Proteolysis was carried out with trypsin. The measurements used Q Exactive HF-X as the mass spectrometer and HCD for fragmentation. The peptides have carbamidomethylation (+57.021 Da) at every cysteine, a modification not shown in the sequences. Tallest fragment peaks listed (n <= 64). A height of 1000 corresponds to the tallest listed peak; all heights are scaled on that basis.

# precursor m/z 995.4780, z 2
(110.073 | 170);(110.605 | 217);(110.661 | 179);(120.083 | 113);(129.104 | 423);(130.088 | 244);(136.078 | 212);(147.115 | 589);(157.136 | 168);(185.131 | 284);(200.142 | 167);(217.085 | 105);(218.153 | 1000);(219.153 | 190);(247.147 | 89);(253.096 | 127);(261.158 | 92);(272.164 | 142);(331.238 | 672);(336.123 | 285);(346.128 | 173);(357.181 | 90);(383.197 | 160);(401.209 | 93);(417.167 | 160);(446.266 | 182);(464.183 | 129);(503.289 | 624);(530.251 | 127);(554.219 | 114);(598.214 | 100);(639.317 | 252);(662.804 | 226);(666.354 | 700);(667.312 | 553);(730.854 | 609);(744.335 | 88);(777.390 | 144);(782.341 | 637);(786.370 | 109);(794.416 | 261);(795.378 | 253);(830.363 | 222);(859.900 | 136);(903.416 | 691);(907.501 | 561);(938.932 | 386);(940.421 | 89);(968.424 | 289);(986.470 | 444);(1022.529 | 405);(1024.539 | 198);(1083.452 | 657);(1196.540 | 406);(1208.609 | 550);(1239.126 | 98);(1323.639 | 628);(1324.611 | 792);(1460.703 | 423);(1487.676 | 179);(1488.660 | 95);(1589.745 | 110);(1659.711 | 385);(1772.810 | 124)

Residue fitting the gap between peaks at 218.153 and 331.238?
The gap equals 113.085 and corresponds to leucine or isoleucine (L/I), which has a residue mass of 113.084.

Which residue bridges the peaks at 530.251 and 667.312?
That is a gap of 137.061, so it matches histidine (H) (residue mass 137.059).

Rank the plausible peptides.
IASEEHDWDLQYGDIAK
Assignment confidence: very strong, 99%

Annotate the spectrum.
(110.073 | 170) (imm(H));(110.605 | 217) (n/a);(110.661 | 179) (n/a);(120.083 | 113) (n/a);(129.104 | 423) (y(1)-H2O);(130.088 | 244) (y(1)-NH3);(136.078 | 212) (imm(Y));(147.115 | 589) (y(1));(157.136 | 168) (a(2));(185.131 | 284) (b(2));(200.142 | 167) (y(2)-H2O);(217.085 | 105) (SE internal);(218.153 | 1000) (y(2));(219.153 | 190) (n/a);(247.147 | 89) (n/a);(253.096 | 127) (HD internal);(261.158 | 92) (n/a);(272.164 | 142) (b(3));(331.238 | 672) (y(3));(336.123 | 285) (YGD internal);(346.128 | 173) (SEE internal);(357.181 | 90) (DLQ internal);(383.197 | 160) (b(4)-H2O);(401.209 | 93) (b(4));(417.167 | 160) (ASEE internal);(446.266 | 182) (y(4));(464.183 | 129) (QYGD internal);(503.289 | 624) (y(5));(530.251 | 127) (b(5));(554.219 | 114) (n/a);(598.214 | 100) (n/a);(639.317 | 252) (a(6));(662.804 | 226) (b(11)++);(666.354 | 700) (y(6));(667.312 | 553) (b(6));(730.854 | 609) (y(12)++);(744.335 | 88) (b(12)++);(777.390 | 144) (y(7)-NH3);(782.341 | 637) (b(7));(786.370 | 109) (y(13)-H2O++);(794.416 | 261) (y(7));(795.378 | 253) (y(13)++);(830.363 | 222) (b(14)++);(859.900 | 136) (y(14)++);(903.416 | 691) (y(15)++);(907.501 | 561) (y(8));(938.932 | 386) (y(16)++);(940.421 | 89) (n/a);(968.424 | 289) (b(8));(986.470 | 444) (prec-H2O++);(1022.529 | 405) (y(9));(1024.539 | 198) (n/a);(1083.452 | 657) (b(9));(1196.540 | 406) (b(10));(1208.609 | 550) (y(10));(1239.126 | 98) (n/a);(1323.639 | 628) (y(11));(1324.611 | 792) (n/a);(1460.703 | 423) (y(12));(1487.676 | 179) (b(12));(1488.660 | 95) (n/a);(1589.745 | 110) (y(13));(1659.711 | 385) (b(14));(1772.810 | 124) (b(15))